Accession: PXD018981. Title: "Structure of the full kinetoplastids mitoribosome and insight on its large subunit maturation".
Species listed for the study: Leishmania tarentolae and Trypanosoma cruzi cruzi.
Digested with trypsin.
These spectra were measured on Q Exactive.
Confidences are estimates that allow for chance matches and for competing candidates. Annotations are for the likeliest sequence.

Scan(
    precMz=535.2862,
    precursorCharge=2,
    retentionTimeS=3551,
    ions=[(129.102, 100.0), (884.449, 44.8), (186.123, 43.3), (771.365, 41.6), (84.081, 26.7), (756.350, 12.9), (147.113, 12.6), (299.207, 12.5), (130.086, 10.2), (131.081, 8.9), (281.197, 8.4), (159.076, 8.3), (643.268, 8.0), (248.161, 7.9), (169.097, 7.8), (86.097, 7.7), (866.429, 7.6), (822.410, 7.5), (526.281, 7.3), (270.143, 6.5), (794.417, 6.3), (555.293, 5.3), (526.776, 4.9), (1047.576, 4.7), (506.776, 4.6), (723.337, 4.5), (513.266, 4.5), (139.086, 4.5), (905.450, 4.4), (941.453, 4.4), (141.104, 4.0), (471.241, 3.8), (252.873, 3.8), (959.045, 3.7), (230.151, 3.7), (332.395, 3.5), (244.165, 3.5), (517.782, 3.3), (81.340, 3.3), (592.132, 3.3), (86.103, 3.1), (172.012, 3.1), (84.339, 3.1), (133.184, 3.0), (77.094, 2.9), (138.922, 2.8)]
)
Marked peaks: y1 +K (147.113), y2 +T (248.161), y6 (771.365), y7 +I (884.449), y8^2+ +K (506.776), b2 +GK (186.123), b3 +I (299.207), b6 +SE(na)W (723.337), b7 +V (822.410), y1-18 (129.102), y1-17 (130.086), y2-18 (230.151), b2-17 (169.097), b3-18 (281.197), b8-18 (905.450), a7 (794.417), precursor-18^2+ (526.281), precursor-17^2+ (526.776), K-17 immonium (84.081), L/I immonium (86.097)
Best candidate: GKISEWVTK with a sodium ion in place of a proton (+21.982 Da) (unlocalised) (probable, 90%)